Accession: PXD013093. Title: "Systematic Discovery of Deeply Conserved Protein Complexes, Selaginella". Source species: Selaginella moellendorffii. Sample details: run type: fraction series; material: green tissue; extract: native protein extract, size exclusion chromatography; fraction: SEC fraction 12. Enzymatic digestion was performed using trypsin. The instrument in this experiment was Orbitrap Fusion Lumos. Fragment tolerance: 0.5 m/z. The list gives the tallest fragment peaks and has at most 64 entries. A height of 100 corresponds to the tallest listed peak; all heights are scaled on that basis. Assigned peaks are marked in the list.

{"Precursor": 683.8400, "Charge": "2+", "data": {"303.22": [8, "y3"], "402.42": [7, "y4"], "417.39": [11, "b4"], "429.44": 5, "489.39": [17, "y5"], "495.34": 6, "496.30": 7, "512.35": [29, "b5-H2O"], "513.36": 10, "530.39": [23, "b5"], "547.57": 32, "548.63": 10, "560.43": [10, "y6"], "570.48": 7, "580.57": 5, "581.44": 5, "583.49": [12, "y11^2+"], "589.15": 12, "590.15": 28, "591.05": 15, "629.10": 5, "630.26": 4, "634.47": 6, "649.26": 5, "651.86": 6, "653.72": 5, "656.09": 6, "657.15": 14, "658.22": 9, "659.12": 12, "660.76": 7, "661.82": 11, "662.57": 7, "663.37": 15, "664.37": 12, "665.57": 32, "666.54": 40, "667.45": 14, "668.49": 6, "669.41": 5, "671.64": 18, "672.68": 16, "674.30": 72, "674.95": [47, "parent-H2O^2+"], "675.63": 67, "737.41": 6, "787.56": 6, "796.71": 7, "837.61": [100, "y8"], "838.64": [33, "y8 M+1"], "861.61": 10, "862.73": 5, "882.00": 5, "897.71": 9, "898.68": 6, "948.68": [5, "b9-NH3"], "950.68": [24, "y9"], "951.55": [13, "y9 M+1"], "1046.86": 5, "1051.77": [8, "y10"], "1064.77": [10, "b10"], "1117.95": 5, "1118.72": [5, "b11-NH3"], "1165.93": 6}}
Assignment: SNNTIYNASVAGR
ID confidence: firm, 99%
Theoretical neutral mass: 1365.6637 Da
Cleavages seen: 8 of 12
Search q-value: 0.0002
Observed mass: 1365.665 Da